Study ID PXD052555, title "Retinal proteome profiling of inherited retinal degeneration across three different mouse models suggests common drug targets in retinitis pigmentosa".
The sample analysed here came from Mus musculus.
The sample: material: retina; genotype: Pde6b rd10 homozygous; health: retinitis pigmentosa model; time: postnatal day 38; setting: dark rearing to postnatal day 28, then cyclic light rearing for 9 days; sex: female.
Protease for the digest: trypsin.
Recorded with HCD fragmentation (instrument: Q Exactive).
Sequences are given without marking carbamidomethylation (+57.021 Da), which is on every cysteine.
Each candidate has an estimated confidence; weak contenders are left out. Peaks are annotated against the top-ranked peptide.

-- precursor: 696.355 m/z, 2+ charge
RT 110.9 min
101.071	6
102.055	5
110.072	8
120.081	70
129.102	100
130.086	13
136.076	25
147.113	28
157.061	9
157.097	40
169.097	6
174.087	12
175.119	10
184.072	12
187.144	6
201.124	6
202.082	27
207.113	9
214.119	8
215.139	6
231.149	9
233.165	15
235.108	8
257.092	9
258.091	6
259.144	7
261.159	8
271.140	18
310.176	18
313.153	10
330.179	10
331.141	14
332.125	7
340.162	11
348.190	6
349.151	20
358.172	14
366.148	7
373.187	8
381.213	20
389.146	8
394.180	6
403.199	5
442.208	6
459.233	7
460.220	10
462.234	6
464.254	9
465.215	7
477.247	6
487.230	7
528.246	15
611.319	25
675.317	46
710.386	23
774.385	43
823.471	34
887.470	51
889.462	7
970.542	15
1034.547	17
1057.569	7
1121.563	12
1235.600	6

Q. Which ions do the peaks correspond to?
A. 147.113 y1 +K | 310.176 y2 +Y | 381.213 y3 +A | 528.246 y4 +M[Oxidation] | 675.317 y5 +F | 774.385 y6 +V | 887.470 y7 +L | 1034.547 y8 +F | 1121.563 y9 +S | 157.097 b2 +GV | 271.140 b3 +N | 358.172 b4 +S | 130.086 y1-NH3 | 611.319 y5-CH4SO | 710.386 y6-CH4SO | 823.471 y7-CH4SO | 970.542 y8-CH4SO | 1057.569 y9-CH4SO | 340.162 b4-H2O | 487.230 b5-H2O | 129.102 a2 | 330.179 a4 | 174.087 internal-NS-CO | 184.072 internal-NS-H2O | 202.082 internal-NS | 207.113 internal-SF-CO | 214.119 internal-VN | 233.165 internal-FL-CO | 235.108 internal-SF | 261.159 internal-FL | 331.141 internal-NSF-H2O | 348.190 internal-SFL | 349.151 internal-NSF | 366.148 internal-FM[Oxidation]A | 394.180 internal-VFM[Oxidation] | 462.234 internal-NSFL | 465.215 internal-VFM[Oxidation]A | 120.081 immonium F | 136.076 immonium Y

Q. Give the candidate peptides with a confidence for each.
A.
1) GVNSFLVFM[Oxidation]AYK (0.99)

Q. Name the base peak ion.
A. The annotation at m/z 129.102 is a2, which stands for the first 2 residues (GV), charge 1+, minus CO.

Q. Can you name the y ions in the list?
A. y1, y2, y3, y4, y5, y6, y7, y8 and y9.

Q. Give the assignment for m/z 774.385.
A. The signal at m/z 774.385 is annotated y6: the last 6 residues (VFMAYK), charge 1+.

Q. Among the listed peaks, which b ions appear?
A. b2, b3 and b4.